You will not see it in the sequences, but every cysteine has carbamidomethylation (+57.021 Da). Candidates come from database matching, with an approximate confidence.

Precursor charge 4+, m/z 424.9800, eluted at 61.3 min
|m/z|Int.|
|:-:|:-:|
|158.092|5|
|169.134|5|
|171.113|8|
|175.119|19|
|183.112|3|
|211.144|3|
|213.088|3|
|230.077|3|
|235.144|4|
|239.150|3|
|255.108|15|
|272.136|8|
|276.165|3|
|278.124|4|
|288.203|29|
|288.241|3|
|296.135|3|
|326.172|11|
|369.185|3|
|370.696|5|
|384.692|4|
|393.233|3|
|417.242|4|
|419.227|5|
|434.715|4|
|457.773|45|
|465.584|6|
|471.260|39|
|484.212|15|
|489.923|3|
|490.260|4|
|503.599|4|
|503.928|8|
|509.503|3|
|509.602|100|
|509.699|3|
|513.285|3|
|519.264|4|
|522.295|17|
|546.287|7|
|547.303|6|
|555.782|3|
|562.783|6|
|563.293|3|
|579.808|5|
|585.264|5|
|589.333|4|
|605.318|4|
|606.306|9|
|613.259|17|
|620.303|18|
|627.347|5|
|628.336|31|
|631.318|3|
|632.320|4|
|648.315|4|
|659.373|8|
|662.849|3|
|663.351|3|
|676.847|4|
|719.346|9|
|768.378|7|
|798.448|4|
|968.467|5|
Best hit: GLDRPDEVRLEELR (0.99)
Mods: none | Calculated mass: 1695.8904 Da | Share of listed intensity explained: 61% | Source protein: Chromosome partition protein Smc (smc, Q1LNG7) | Protein positions: 428-441 | Species: Cupriavidus metallidurans | Measured neutral mass: 1695.891 Da
Annotated peaks:
  175.119 y1
  288.203 y2
  417.242 y3
  546.287 y4
  659.373 y5
  457.773 y7^2
  522.295 y8^2
  579.808 y9^2
  628.336 y10^2
  419.227 y10^3
  471.260 y11^3
  509.602 y12^3
  171.113 b2
  158.092 y1-17
  798.448 y6-17
  513.285 y8-18^2
  632.320 b11-17^2
  213.088 int(PD)
  272.136 int(DR)
  369.185 int(DRP)
  484.212 int(DRPD)

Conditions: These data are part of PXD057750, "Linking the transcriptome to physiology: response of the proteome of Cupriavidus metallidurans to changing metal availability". Derived from Cupriavidus metallidurans CH34. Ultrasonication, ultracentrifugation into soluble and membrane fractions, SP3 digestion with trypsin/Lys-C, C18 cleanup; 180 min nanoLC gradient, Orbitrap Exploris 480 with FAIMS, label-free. Recorded for this sample: medium: Tris-buffered mineral salt medium with sodium gluconate. Protein digestion was performed with trypsin. Fragmentation by HCD; spectra measured on Orbitrap Exploris 480.